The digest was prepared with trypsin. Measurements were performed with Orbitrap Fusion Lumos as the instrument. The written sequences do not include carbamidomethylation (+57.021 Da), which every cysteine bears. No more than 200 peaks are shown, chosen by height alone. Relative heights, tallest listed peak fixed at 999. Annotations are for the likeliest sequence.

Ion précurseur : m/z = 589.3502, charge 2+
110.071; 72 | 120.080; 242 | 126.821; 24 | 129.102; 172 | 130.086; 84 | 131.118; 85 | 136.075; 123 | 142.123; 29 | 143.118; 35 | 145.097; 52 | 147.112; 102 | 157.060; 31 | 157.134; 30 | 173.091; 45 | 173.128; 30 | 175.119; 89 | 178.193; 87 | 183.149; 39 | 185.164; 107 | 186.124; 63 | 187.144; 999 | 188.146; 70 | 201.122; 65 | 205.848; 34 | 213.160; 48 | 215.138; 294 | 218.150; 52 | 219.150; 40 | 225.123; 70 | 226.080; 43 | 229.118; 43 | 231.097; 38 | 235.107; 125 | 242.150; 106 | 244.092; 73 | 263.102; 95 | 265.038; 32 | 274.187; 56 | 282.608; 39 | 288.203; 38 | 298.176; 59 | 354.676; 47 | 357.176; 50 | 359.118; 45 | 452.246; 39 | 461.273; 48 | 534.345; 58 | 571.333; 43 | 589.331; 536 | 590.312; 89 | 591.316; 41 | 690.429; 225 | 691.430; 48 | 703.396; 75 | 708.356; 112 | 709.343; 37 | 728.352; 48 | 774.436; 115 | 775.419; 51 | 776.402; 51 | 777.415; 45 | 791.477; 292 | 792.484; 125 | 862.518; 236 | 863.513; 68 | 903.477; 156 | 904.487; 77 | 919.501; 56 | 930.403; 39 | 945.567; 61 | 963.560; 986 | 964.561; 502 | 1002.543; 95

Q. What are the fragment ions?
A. 175.119 y1; 274.187 y2; 534.345 y4; 690.429 y6; 791.477 y7; 862.518 y8; 963.560 y9; 215.138 b2; 298.176 b3-H2O; 187.144 a2; 145.097 int(TA-CO); 173.091 int(TA); 185.164 int(VL-CO); 213.160 int(VL); 120.080 Imm-F; 188.146 a2 13C; 691.430 y6 13C; 792.484 y7 13C; 964.561 y9 13C

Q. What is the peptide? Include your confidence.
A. TITATGVLFVR (0.99)
Likely interfering peptide: LQDFASTVEALEEGKK [z=3] - 147.112 y1; 242.150 b2; 357.176 b3; 461.273 y4; 590.312 y5; 703.396 y6; 774.436 y7; 903.477 y8; 1002.543 y9